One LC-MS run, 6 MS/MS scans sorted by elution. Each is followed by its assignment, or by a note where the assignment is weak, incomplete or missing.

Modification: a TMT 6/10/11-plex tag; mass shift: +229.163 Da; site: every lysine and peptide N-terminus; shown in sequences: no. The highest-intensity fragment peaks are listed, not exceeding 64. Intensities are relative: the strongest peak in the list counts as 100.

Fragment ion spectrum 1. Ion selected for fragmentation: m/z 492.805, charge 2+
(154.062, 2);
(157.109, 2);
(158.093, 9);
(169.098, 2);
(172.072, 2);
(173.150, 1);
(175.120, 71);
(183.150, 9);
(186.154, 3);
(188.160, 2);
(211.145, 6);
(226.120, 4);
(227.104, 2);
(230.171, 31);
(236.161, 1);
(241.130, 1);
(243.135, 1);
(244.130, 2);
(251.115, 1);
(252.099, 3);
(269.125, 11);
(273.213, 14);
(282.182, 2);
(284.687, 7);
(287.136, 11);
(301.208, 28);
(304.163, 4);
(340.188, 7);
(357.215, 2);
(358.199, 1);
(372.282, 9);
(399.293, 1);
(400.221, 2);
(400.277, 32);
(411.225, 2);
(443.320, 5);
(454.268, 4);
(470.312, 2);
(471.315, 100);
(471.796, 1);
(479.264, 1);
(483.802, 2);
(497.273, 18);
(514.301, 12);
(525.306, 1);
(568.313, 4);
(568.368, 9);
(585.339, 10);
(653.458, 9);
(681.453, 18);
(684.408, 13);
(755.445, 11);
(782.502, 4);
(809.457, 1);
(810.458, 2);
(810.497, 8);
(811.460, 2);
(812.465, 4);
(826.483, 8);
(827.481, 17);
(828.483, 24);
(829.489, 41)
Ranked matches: unidentified

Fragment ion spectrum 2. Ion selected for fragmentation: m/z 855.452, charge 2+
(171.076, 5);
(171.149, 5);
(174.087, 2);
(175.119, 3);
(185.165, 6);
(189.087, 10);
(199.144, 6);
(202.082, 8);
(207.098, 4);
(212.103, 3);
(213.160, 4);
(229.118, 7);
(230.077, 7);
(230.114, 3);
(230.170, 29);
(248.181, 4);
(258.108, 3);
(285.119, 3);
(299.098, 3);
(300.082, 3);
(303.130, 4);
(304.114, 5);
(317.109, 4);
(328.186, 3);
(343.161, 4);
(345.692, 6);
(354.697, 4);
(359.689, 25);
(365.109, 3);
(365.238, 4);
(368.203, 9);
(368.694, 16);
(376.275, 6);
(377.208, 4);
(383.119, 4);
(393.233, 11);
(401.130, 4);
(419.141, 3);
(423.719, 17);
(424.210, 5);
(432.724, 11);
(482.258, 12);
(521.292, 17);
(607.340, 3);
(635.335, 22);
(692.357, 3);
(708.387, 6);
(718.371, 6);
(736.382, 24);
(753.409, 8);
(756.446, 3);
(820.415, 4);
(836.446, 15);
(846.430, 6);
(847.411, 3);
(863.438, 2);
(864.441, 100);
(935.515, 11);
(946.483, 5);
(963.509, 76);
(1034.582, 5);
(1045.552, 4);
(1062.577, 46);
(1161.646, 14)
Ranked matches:
- YQNTQVVVLDNST [secure, 99%]
Order not fixed by the main ion series: L9-N11, S12-T13
Ion assignments:
m/z 171.149: internal-VV-CO
m/z 174.087: internal-NS-CO
m/z 185.165: internal-VL-CO
m/z 189.087: y(2)-H2O
m/z 199.144: internal-VV
m/z 202.082: internal-NS
m/z 207.098: y(2)
m/z 212.103: internal-TQ-H2O
m/z 213.160: internal-VL
m/z 229.118: internal-LD
m/z 230.077: internal-DN
m/z 230.114: internal-TQ
m/z 230.170: tag ion
m/z 299.098: internal-DNS-H2O
m/z 303.130: y(3)-H2O
m/z 304.114: y(3)-NH3
m/z 317.109: internal-DNS
m/z 328.186: internal-VLD
m/z 343.161: internal-LDN
m/z 365.238: a(1)
m/z 393.233: b(1)
m/z 419.141: y(4)-NH3
m/z 521.292: b(2)
m/z 607.340: a(3)
m/z 635.335: b(3)
m/z 708.387: a(4)
m/z 718.371: b(4)-H2O
m/z 736.382: b(4)
m/z 836.446: a(5)
m/z 847.411: b(5)-NH3
m/z 864.441: b(5)
m/z 935.515: a(6)
m/z 946.483: b(6)-NH3
m/z 963.509: b(6)
m/z 1034.582: a(7)
m/z 1045.552: b(7)-NH3
m/z 1062.577: b(7)
m/z 1161.646: b(8)

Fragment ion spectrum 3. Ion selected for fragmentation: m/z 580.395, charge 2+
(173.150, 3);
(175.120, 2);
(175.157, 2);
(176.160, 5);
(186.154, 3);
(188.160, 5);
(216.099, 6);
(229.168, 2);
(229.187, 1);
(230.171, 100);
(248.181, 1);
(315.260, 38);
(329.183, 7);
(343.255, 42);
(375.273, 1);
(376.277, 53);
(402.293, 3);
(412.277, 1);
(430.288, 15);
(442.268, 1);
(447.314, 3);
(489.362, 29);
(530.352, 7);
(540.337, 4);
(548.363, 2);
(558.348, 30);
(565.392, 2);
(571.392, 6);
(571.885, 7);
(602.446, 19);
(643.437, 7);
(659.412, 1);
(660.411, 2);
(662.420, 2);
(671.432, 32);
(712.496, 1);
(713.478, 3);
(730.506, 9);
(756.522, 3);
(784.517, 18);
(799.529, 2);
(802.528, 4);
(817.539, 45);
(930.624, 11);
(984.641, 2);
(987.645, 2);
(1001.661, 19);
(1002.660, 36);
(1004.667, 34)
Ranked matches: no reliable match

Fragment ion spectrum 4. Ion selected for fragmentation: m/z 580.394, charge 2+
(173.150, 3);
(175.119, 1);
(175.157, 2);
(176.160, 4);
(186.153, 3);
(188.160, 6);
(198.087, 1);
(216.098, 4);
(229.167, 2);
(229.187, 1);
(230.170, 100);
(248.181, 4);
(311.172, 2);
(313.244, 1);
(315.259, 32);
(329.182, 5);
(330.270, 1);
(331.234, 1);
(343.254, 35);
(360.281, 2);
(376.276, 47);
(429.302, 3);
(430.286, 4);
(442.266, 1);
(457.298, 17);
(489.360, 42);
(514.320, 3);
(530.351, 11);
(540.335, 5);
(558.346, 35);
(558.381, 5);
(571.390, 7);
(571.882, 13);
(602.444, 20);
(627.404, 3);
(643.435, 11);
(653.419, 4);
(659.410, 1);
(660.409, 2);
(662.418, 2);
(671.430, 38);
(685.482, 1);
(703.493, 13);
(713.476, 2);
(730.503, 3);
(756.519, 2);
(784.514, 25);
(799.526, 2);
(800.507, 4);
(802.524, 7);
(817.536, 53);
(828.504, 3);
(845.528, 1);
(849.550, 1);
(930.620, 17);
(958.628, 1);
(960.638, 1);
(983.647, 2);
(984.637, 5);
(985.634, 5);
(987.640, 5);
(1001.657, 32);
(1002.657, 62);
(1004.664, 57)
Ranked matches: not identified

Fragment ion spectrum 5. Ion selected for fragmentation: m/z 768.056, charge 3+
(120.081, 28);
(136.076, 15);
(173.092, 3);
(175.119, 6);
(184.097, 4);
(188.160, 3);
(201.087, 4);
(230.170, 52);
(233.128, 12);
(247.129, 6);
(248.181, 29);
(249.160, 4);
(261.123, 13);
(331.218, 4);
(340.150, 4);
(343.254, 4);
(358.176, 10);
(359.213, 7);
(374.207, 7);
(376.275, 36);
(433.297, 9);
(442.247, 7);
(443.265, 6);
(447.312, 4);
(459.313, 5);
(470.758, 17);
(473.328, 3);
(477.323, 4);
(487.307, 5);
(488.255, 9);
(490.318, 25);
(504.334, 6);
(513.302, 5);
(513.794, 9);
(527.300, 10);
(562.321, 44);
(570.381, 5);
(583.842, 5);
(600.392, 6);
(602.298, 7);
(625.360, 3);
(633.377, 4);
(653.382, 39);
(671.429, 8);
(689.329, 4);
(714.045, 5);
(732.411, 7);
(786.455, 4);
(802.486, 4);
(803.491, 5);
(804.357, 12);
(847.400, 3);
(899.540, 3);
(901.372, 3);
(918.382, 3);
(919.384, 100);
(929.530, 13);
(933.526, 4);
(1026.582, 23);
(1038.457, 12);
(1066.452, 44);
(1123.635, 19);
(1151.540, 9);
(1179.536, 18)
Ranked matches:
- EENSDDFLPPYLYNK [secure, 99%]
Order not fixed by the main ion series: Y11-L12
Ion assignments:
m/z 120.081: immonium F
m/z 136.076: immonium Y
m/z 230.170: tag ion
m/z 233.128: internal-PY-CO
m/z 261.123: internal-PY
m/z 331.218: a(1)
m/z 358.176: internal-PPY
m/z 359.213: b(1)
m/z 374.207: internal-PYL
m/z 376.275: y(1)
m/z 488.255: b(2)
m/z 490.318: y(2)
m/z 513.794: y(6)²⁺
m/z 562.321: y(7)²⁺
m/z 602.298: b(3)
m/z 653.382: y(3)
m/z 689.329: b(4)
m/z 804.357: b(5)
m/z 901.372: b(6)-H2O
m/z 919.384: b(6)
m/z 929.530: y(5)
m/z 1026.582: y(6)
m/z 1038.457: a(7)
m/z 1066.452: b(7)
m/z 1123.635: y(7)
m/z 1151.540: a(8)
m/z 1179.536: b(8)

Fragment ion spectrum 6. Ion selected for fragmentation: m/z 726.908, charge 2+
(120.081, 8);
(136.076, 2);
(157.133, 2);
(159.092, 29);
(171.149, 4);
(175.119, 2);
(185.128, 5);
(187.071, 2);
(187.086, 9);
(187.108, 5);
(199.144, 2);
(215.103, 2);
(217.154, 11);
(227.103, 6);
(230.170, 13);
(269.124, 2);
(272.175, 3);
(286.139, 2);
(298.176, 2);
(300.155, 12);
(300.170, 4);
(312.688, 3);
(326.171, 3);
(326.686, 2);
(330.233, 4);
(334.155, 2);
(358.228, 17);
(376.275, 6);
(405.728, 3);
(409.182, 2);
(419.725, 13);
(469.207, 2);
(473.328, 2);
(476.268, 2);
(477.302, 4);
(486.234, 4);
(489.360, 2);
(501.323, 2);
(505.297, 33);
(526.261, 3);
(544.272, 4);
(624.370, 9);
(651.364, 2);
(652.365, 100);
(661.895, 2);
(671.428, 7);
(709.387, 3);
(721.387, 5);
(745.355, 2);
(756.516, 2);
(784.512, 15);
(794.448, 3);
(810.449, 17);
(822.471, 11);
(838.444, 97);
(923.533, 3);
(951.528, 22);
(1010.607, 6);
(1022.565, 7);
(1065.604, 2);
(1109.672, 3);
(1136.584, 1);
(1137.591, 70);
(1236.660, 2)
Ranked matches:
- QFFWLADVVV [secure, 98%]
Order not fixed by the main ion series: none
Ion assignments:
m/z 120.081: immonium F
m/z 157.133: internal-LA-CO
m/z 159.092: immonium W
m/z 185.128: internal-LA
m/z 187.071: internal-AD
m/z 187.108: internal-DV-CO
m/z 199.144: y(2)-H2O
m/z 215.103: internal-DV
m/z 217.154: y(2)
m/z 230.170: tag ion
m/z 272.175: internal-WL-CO
m/z 286.139: internal-ADV
m/z 300.155: internal-LAD
m/z 300.170: internal-WL
m/z 330.233: a(1)
m/z 334.155: internal-FW
m/z 358.228: b(1)
m/z 477.302: a(2)
m/z 486.234: internal-WLAD
m/z 505.297: b(2)
m/z 624.370: a(3)
m/z 652.365: b(3)
m/z 810.449: a(4)
m/z 838.444: b(4)
m/z 923.533: a(5)
m/z 951.528: b(5)
m/z 1022.565: b(6)
m/z 1137.591: b(7)
m/z 1236.660: b(8)

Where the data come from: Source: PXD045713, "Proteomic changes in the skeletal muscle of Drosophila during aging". The sample analysed here came from Drosophila melanogaster. Thoraces (50 per sample) homogenised in 8 M urea, LysC/trypsin digestion, TMT 10-plex labelling, pooled, basic pH reverse-phase fractionation, acidic pH C18 nanoLC-MS/MS on Orbitrap Fusion, data-dependent HCD. The sample: run type: fraction series; strain: w1118; material: thorax (skeletal muscle), male; mixed conditions: age 1 week and 8 weeks; fraction: 13. Cleaved with trypsin. Spectra were acquired by HCD fragmentation; the instrument was Orbitrap Fusion.